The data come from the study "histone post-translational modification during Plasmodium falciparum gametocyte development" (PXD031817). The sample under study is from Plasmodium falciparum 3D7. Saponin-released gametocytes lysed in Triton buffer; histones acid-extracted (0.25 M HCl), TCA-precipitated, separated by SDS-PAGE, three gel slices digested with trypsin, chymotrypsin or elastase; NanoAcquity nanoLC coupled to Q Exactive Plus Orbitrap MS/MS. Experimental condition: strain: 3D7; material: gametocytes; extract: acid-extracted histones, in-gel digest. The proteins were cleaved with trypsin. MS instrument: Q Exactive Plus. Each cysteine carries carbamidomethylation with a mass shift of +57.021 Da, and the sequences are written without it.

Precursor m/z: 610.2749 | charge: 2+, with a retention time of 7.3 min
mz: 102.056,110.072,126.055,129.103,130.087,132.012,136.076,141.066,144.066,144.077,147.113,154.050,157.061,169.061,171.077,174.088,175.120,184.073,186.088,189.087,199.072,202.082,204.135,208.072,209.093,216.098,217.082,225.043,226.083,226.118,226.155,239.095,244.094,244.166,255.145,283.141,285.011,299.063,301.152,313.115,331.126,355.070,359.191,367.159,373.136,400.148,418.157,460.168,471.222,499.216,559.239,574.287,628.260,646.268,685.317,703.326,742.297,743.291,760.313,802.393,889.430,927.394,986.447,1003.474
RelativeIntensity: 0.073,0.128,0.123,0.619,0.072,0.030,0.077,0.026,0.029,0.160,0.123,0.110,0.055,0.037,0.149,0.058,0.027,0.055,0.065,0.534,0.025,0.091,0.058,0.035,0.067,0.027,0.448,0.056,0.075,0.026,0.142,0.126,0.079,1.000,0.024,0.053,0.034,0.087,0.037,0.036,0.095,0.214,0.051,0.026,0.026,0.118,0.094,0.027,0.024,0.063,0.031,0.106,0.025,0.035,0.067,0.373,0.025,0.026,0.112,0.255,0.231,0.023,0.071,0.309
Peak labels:
- 147.113: y1 +K
- 244.166: y2 +P
- 359.191: y3 +D
- 574.287: y5 +NT
- 703.326: y6 +E
- 802.393: y7 +V
- 889.430: y8 +S
- 1003.474: y9 +N
- 217.082: b2 +SE
- 331.126: b3 +N
- 418.157: b4 +S
- 646.268: b6 +VE
- 760.313: b7 +N
- 129.103: y1-H2O
- 130.087: y1-NH3
- 226.155: y2-H2O
- 685.317: y6-H2O
- 986.447: y9-NH3
- 199.072: b2-H2O
- 313.115: b3-H2O
- 400.148: b4-H2O
- 499.216: b5-H2O
- 628.260: b6-H2O
- 742.297: b7-H2O
- 743.291: b7-NH3
- 189.087: a2
- 174.088: internal NS-CO
- 184.073: internal NS-H2O
- 202.082: internal NS
- 216.098: internal NT
- 226.083: internal EN-H2O
- 244.094: internal EN
- 283.141: internal NSV-H2O
- 301.152: internal NSV
- 460.168: internal ENTD
- 102.056: imm. E
Best match: SENSVENTDPK, probability 0.99
Modified residues: none | Theoretical neutral mass: 1218.5364 Da | Precursor error: -1.0 ppm | Matched intensity: 75% | Precursor neutral mass: 1218.535 Da | Stretches of unproven order: S1-E2